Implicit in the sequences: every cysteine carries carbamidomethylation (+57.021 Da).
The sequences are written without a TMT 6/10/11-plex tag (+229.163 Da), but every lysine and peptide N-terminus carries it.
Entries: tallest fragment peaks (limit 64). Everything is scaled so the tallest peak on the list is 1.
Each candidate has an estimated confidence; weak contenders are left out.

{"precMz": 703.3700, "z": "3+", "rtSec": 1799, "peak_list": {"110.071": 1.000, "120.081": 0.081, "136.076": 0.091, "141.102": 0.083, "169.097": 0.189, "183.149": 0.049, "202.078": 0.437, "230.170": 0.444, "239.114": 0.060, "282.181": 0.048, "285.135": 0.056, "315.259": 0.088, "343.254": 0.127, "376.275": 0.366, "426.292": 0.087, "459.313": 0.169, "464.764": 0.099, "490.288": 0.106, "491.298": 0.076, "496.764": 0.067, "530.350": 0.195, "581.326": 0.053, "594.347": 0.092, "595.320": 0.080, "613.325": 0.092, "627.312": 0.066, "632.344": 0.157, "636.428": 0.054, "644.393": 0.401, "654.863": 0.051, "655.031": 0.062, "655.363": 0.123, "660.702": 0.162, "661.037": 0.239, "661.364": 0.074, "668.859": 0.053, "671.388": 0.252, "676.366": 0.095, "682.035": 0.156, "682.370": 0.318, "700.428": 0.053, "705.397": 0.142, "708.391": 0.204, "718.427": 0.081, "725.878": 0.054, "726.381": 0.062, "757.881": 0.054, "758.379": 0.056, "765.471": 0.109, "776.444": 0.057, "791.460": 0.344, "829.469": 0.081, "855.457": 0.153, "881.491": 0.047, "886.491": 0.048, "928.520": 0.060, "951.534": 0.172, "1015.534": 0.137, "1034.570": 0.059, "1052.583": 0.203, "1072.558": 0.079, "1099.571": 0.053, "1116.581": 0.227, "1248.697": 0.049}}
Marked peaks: 376.275 [y1], 594.347 [y3], 708.391 [y4], 855.457 [y5], 496.764 [y6²⁺], 343.254 [b1], 490.288 [b2], 700.428 [b4], 829.469 [b5], 886.491 [b6], 1015.534 [b7], 1116.581 [b8], 757.881 [b11²⁺], 459.313 [y2-CH4SO], 530.350 [y3-CH4SO], 644.393 [y4-CH4SO], 791.460 [y5-CH4SO], 928.520 [y6-CH4SO], 464.764 [y6-CH4SO²⁺], 426.292 [b2-CH4SO], 636.428 [b4-CH4SO], 765.471 [b5-CH4SO], 951.534 [b7-CH4SO], 1052.583 [b8-CH4SO], 315.259 [a1], 682.035 [precursor-CH4SO³⁺], 110.071 [imm(H)], 120.081 [imm(F)], 230.170 [whole tag], 682.370 [precursor-CH4SO³⁺+i], 758.379 [b11²⁺+i]
Rank 1: LM[Oxidation]PLEGETHFNAM[Oxidation]K
Match probability: 0.99
PTMs: oxidation on M2 and oxidation on M13
Error: +1.6 ppm
Matched intensity: 63%
Cleavages seen: 11 of 13
Residues the ladder does not order: P3-L4, A12-M13

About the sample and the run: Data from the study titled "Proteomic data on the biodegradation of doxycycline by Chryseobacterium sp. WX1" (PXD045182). Derived from Chryseobacterium sp. P567. Sample details: strain: WX1; material: cells; time: 24 h; medium: doxycycline degradation medium. Proteolytic enzyme: trypsin. Fragmentation by HCD; spectra measured on Orbitrap Exploris 480.